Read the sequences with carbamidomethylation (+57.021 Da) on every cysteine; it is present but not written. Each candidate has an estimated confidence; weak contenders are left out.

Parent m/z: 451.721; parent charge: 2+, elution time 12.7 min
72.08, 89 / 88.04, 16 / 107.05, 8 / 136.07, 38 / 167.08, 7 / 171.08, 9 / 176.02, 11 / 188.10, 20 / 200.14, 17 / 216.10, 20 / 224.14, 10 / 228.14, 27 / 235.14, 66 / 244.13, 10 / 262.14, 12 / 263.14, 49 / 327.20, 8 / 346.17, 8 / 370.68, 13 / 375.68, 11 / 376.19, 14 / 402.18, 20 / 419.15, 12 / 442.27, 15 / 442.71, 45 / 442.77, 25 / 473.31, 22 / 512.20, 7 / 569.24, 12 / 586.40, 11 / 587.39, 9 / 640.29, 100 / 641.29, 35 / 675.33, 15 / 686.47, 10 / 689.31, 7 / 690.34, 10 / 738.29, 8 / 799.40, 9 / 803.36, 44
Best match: VYTYNDK
Reliability: 70%
Alternatives: none of these (confidence 30%)
Neutral mass: 901.427 Da
Fragment ions:
72.08 immonium V
88.04 immonium D
136.07 immonium Y
235.14 a2
244.13 y2-H2O
262.14 y2
263.14 b2
376.19 y3
402.18 y6²⁺
442.71 prec-H2O²⁺
640.29 y5
641.29 b5
803.36 y6

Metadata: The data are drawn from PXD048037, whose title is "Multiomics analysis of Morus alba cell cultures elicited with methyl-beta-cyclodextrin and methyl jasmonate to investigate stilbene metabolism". The sample material stems from Morus alba. Conditions of this sample: material: suspension culture cells; extract: total protein, phenol extraction, tryptic digest. Protease: trypsin. The fragmentation method was CID, and the measurements were made on 6550 iFunnel Q-TOF LC/MS.